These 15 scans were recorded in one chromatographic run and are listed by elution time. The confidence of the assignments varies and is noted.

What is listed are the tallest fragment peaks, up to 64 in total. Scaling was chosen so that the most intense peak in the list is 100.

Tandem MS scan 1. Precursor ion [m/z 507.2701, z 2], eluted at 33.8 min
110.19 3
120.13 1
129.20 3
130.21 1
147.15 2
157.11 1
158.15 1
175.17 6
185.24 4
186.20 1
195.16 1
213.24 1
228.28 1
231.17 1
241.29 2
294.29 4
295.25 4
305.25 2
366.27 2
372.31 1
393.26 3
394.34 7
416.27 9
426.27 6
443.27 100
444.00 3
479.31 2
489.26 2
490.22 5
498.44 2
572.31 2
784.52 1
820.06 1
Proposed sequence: EGKKQMHR
How sure: 75%
Alternative assignments: none found
Ions assigned:
* 175.17 = y1
* 294.29 = y2-H2O
* 295.25 = y2-NH3
* 443.27 = y3 or b4
* 110.19 = immonium H

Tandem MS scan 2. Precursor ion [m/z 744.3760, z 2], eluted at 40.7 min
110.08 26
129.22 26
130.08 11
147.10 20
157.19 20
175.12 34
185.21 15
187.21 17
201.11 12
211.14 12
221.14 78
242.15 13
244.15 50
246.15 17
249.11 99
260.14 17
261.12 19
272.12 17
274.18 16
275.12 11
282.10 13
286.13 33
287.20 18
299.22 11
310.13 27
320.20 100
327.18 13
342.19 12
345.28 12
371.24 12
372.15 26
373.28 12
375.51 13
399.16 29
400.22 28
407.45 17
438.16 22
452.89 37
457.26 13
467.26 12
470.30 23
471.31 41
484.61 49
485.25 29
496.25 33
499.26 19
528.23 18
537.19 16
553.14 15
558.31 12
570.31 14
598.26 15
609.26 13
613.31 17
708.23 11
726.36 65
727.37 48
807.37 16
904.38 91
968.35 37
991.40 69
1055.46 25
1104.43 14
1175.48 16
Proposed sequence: TFAISPGHM(+15.99)NQLR
How sure: 99%
Alternative assignments: none found
Ions assigned:
* 175.12 = y1
* 968.35 = y8
* 484.61 = y8++
* 1055.46 = y9
* 249.11 = b2
* 320.20 = b3
* 157.19 = y1-H2O
* 221.14 = a2
* 110.08 = immonium H

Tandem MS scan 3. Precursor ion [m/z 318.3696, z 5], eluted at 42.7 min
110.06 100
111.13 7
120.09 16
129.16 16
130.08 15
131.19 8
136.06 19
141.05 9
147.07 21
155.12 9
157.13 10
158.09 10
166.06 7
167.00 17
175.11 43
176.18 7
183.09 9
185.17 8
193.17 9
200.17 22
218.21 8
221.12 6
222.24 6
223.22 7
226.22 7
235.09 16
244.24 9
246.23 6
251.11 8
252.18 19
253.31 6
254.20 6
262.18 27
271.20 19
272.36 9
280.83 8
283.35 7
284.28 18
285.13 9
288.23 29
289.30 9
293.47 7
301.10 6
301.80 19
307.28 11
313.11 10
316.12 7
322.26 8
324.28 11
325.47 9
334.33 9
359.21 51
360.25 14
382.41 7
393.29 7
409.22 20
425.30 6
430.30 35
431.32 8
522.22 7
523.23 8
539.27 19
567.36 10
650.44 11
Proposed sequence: LNHSATHLM(+15.99)HAALR
How sure: 99%
Alternative assignments: none found
Ions assigned:
* 175.11 = y1
* 288.23 = y2
* 359.21 = y3
* 430.30 = y4
* 567.36 = y5
* 284.28 = y5++
* 183.09 = b3++
* 523.23 = b5
* 262.18 = b5++
* 157.13 = y1-H2O
* 200.17 = a2
* 110.06 = immonium H
* 360.25 = y3 M+1
* 431.32 = y4 M+1

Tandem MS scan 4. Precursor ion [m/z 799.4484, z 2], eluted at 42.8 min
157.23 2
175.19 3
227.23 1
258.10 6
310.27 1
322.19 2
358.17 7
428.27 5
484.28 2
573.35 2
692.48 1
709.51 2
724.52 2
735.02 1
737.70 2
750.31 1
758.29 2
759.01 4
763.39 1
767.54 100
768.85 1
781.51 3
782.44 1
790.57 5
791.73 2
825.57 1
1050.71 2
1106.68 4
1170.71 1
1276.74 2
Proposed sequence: LASRPLAVNKPEM(+15.99)R
How sure: 90%
Alternative assignments: none found
Ions assigned:
* 175.19 = y1
* 322.19 = y2
* 428.27 = b4
* 709.51 = b7
* 1050.71 = b10
* 692.48 = b7-NH3

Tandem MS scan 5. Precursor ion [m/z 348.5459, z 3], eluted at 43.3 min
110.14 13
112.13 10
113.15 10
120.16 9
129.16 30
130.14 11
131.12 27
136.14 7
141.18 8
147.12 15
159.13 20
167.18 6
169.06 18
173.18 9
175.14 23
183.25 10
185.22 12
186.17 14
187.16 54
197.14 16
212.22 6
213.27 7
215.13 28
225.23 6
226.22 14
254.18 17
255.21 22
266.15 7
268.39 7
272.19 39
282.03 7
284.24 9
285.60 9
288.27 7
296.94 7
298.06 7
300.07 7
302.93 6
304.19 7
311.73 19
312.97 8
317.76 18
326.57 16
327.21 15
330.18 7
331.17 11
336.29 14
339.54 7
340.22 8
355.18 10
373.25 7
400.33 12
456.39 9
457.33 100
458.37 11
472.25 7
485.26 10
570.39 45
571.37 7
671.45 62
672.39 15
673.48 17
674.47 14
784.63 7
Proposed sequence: TGTLTIGKPR
How sure: 99%
Alternative assignments: none found
Ions assigned:
* 175.14 = y1
* 272.19 = y2
* 400.33 = y3
* 457.33 = y4
* 570.39 = y5
* 671.45 = y6
* 336.29 = y6++
* 784.63 = y7
* 159.13 = b2
* 373.25 = b4
* 187.16 = b4++
* 254.18 = y2-H2O
* 255.21 = y2-NH3
* 141.18 = b2-H2O
* 355.18 = b4-H2O
* 131.12 = a2
* 458.37 = y4 M+1
* 571.37 = y5 M+1
* 672.39 = y6 M+1

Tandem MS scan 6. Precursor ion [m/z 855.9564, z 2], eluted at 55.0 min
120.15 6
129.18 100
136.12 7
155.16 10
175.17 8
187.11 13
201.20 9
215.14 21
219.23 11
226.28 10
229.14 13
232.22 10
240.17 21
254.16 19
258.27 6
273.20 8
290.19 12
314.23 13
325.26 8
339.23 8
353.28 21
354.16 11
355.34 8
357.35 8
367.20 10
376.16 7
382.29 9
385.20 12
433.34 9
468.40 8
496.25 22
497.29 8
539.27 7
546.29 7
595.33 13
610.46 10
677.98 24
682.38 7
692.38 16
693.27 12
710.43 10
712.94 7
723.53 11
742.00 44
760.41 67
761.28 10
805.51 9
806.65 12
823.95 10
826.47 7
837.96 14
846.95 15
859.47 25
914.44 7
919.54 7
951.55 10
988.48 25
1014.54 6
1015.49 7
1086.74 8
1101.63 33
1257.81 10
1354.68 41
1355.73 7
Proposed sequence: VEKPGVLEVPSAENSR
How sure: 99%
Alternative assignments: none found
Ions assigned:
* 175.17 = y1
* 376.16 = y3
* 760.41 = y7
* 859.47 = y8
* 988.48 = y9
* 1101.63 = y10
* 1257.81 = y12
* 1354.68 = y13
* 677.98 = y13++
* 742.00 = y14++
* 806.65 = y15++
* 229.14 = b2
* 357.35 = b3
* 610.46 = b6
* 723.53 = b7
* 951.55 = b9
* 339.23 = b3-H2O
* 201.20 = a2
* 846.95 = parent-H2O++
* 761.28 = y7 M+1
* 1355.73 = y13 M+1

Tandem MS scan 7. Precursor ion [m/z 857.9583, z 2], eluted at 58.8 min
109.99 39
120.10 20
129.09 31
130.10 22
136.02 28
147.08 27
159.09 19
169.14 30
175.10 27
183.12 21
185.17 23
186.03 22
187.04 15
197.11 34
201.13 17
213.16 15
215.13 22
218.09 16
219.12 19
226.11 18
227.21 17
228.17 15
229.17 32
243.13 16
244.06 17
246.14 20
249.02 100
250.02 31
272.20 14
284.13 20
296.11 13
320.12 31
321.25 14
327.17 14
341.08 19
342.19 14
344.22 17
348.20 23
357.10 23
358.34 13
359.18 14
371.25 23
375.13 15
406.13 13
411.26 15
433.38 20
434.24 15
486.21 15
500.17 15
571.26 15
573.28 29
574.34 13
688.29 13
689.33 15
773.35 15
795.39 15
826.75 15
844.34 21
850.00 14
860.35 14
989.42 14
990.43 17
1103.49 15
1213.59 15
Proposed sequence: M(+15.99)TAIAPVITIDGPSGAGK
How sure: 90%
Alternative assignments: none found
Ions assigned:
* 147.08 = y1
* 573.28 = y7
* 688.29 = y8
* 249.02 = b2
* 320.12 = b3
* 129.09 = y1-H2O
* 486.21 = b5-H2O
* 795.39 = b8-H2O
* 120.10 = a1
* 574.34 = y7 M+1

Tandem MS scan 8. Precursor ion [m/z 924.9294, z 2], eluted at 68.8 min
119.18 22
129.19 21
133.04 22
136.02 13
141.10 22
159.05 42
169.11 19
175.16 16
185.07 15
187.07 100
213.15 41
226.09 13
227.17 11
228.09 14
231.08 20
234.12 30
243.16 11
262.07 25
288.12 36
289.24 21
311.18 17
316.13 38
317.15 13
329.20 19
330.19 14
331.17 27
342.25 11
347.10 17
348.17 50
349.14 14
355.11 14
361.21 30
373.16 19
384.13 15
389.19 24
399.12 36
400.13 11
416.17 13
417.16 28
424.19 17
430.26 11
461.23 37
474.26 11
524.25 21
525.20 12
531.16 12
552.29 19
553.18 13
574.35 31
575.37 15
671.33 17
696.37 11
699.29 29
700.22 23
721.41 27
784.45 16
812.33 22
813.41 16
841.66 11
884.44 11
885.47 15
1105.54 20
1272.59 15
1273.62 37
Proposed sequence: GEETC(+57.02)PAGYYFLLNSK
How sure: 99%
Alternative assignments: none found
Ions assigned:
* 234.12 = y2
* 348.17 = y3
* 461.23 = y4
* 574.35 = y5
* 721.41 = y6
* 884.44 = y7
* 524.25 = y8++
* 1272.59 = y11
* 187.07 = b2
* 316.13 = b3
* 417.16 = b4
* 129.19 = y1-H2O
* 331.17 = y3-NH3
* 169.11 = b2-H2O
* 399.12 = b4-H2O
* 159.05 = a2
* 288.12 = a3
* 389.19 = a4
* 136.02 = immonium Y
* 400.13 = b4-H2O M+1
* 575.37 = y5 M+1

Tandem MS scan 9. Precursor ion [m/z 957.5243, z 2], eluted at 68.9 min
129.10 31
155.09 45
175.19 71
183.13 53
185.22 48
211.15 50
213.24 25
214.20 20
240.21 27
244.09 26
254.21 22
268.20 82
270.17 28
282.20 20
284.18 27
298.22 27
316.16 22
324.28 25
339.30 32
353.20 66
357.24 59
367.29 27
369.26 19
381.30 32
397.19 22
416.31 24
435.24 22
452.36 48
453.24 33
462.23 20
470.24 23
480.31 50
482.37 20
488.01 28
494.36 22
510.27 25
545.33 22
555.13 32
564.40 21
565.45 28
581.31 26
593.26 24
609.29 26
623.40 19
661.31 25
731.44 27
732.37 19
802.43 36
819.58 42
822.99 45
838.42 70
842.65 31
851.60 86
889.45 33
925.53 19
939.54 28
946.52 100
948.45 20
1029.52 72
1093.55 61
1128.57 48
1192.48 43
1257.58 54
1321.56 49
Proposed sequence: LVGPLIEVM(+15.99)GSAGEELKR
How sure: 99%
Alternative assignments: none found
Ions assigned:
* 175.19 = y1
* 416.31 = y3
* 545.33 = y4
* 731.44 = y6
* 802.43 = y7
* 889.45 = y8
* 946.52 = y9
* 1093.55 = y10
* 1192.48 = y11
* 1321.56 = y12
* 661.31 = y12++
* 822.99 = y15++
* 851.60 = y16++
* 213.24 = b2
* 270.17 = b3
* 367.29 = b4
* 480.31 = b5
* 593.26 = b6
* 462.23 = b5-H2O
* 185.22 = a2
* 452.36 = a5
* 565.45 = a6
* 948.45 = parent-H2O++

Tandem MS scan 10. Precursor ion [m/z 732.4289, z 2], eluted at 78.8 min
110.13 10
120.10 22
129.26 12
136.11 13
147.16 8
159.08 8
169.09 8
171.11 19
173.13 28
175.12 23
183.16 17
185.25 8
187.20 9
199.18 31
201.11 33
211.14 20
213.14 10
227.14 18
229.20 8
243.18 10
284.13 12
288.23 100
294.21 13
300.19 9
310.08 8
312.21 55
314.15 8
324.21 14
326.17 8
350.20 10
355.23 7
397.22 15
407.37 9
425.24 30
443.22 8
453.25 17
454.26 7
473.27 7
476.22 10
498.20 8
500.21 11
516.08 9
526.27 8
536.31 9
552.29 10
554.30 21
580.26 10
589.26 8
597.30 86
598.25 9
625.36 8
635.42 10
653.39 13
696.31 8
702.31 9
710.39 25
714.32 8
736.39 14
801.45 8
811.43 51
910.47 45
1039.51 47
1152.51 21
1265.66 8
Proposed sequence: TPLLEVTLPPDIR
How sure: 99%
Alternative assignments: none found
Ions assigned:
* 175.12 = y1
* 288.23 = y2
* 500.21 = y4
* 597.30 = y5
* 710.39 = y6
* 811.43 = y7
* 910.47 = y8
* 1039.51 = y9
* 1152.51 = y10
* 1265.66 = y11
* 199.18 = b2
* 312.21 = b3
* 425.24 = b4
* 554.30 = b5
* 653.39 = b6
* 580.26 = y5-NH3
* 294.21 = b3-H2O
* 407.37 = b4-H2O
* 536.31 = b5-H2O
* 635.42 = b6-H2O
* 736.39 = b7-H2O
* 171.11 = a2
* 284.13 = a3
* 397.22 = a4
* 526.27 = a5
* 625.36 = a6
* 598.25 = y5 M+1

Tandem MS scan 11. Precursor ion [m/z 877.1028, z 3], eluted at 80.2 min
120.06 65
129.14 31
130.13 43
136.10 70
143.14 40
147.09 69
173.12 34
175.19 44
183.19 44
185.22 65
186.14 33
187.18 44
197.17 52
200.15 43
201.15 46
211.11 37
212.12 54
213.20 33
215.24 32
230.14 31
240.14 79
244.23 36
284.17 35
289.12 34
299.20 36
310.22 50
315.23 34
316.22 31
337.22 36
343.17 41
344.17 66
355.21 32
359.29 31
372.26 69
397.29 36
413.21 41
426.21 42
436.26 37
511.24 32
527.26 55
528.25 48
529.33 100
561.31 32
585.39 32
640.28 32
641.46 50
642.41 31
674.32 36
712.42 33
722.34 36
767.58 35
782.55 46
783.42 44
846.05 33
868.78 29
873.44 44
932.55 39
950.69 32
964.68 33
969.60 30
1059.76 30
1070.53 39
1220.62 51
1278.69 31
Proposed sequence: AASIGIAM(+15.99)GSGTDVALETADAALTHNR
How sure: 90%
Alternative assignments: none found
Ions assigned:
* 175.19 = y1
* 289.12 = y2
* 426.21 = y3
* 527.26 = y4
* 640.28 = y5
* 782.55 = y7
* 143.14 = b2
* 230.14 = b3
* 343.17 = b4
* 932.55 = b11
* 868.78 = y17-H2O++

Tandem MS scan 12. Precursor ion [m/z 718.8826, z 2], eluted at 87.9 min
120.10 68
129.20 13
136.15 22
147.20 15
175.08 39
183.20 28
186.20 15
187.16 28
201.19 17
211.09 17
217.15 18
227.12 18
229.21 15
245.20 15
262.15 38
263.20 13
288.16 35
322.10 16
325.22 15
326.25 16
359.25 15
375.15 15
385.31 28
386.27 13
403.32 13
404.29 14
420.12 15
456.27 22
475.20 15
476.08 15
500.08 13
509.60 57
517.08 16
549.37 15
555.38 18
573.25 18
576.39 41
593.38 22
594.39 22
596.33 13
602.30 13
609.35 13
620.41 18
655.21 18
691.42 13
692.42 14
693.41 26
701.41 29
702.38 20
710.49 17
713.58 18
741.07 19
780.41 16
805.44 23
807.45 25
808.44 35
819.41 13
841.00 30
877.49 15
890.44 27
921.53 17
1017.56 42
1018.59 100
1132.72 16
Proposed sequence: GTFNPIDVAYAIR
How sure: 99%
Alternative assignments: none found
Ions assigned:
* 175.08 = y1
* 288.16 = y2
* 359.25 = y3
* 593.38 = y5
* 692.42 = y6
* 807.45 = y7
* 404.29 = y7++
* 1017.56 = y9
* 509.60 = y9++
* 420.12 = b4
* 517.08 = b5
* 602.30 = a6
* 120.10 = immonium F
* 136.15 = immonium Y

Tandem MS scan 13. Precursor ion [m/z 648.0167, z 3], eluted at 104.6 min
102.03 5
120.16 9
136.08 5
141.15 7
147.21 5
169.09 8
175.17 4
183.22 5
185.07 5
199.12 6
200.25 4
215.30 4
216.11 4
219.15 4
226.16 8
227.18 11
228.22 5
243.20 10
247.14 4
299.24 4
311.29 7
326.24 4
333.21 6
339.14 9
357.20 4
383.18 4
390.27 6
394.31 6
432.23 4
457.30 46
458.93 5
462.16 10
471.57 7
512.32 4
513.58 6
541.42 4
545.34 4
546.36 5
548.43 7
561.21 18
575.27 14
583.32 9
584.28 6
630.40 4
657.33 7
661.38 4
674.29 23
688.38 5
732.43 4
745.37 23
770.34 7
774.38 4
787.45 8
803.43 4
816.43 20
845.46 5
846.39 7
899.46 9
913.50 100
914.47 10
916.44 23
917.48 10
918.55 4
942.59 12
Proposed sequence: M(+15.99)VENALLEIPAGLIEASR
How sure: 99%
Alternative assignments: none found
Ions assigned:
* 175.17 = y1
* 333.21 = y3
* 575.27 = y5
* 688.38 = y6
* 745.37 = y7
* 816.43 = y8
* 913.50 = y9
* 457.30 = y9++
* 247.14 = b2
* 561.21 = b5
* 674.29 = b6
* 787.45 = b7
* 916.44 = b8
* 770.34 = b7-NH3
* 899.46 = b8-NH3
* 219.15 = a2
* 462.16 = y4 or a4
* 914.47 = y9 M+1
* 917.48 = b8 M+1

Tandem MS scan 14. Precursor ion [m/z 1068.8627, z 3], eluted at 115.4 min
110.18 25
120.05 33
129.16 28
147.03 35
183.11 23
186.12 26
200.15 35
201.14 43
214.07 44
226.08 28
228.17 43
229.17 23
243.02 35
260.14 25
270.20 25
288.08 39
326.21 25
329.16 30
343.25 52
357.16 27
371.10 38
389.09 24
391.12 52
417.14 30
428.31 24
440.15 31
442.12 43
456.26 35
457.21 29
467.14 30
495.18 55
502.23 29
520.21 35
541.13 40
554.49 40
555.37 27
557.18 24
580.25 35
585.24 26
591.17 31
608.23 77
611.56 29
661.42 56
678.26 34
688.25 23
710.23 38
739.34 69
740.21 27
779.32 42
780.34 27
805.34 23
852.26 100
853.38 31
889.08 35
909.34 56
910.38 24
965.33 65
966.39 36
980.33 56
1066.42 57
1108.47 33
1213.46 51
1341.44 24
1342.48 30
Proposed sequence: AAAGSHIMLGAQNVDLNLSGAFTGETSAEMLK
How sure: 99%
Alternative assignments: none found
Ions assigned:
* 147.03 = y1
* 260.14 = y2
* 391.12 = y3
* 520.21 = y4
* 591.17 = y5
* 678.26 = y6
* 779.32 = y7
* 965.33 = y9
* 1066.42 = y10
* 1213.46 = y11
* 1341.44 = y13
* 214.07 = b3
* 495.18 = b6
* 608.23 = b7
* 739.34 = b8
* 852.26 = b9
* 909.34 = b10
* 980.33 = b11
* 1108.47 = b12
* 611.56 = b13++
* 661.42 = b14++
* 889.08 = b18++
* 502.23 = y4-H2O
* 186.12 = a3
* 467.14 = a6
* 110.18 = immonium H
* 120.05 = immonium F
* 740.21 = b8 M+1
* 780.34 = y7 M+1
* 853.38 = b9 M+1
* 910.38 = b10 M+1
* 966.39 = y9 M+1

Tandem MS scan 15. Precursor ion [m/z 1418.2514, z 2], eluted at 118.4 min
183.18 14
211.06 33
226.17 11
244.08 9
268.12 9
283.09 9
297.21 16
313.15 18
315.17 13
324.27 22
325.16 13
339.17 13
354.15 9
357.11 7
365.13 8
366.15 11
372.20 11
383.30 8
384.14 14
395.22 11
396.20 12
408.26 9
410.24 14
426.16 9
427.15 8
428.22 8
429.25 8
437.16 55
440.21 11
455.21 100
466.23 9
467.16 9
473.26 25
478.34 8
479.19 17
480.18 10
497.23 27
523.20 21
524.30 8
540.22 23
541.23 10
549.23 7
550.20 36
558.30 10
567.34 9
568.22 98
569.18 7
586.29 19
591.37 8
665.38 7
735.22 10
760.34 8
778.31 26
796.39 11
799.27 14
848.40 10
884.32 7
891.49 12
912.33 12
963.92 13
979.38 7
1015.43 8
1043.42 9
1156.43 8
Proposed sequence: AATAGTIPLIPGISTVSELMLGM(+15.99)DYGLK
How sure: 90%
Alternative assignments: none found
Ions assigned:
* 799.27 = y7
* 912.33 = y8
* 1043.42 = y9
* 1156.43 = y10
* 963.92 = y18++
* 244.08 = b3
* 315.17 = b4
* 372.20 = b5
* 473.26 = b6
* 586.29 = b7
* 796.39 = b9
* 226.17 = b3-H2O
* 297.21 = b4-H2O
* 354.15 = b5-H2O
* 455.21 = b6-H2O
* 568.22 = b7-H2O
* 665.38 = b8-H2O
* 891.49 = b10-H2O
* 558.30 = a7
* 569.18 = b7-H2O M+1

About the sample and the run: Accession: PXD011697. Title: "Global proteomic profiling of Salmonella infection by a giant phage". Biological source: Salmonella phage SPN3US. Conditions of this sample: material: cells; medium: M9CA medium with glucose. Proteolysis: trypsin. The measurements were made on Orbitrap Fusion Lumos. Fragment m/z values are accurate only to about 0.5.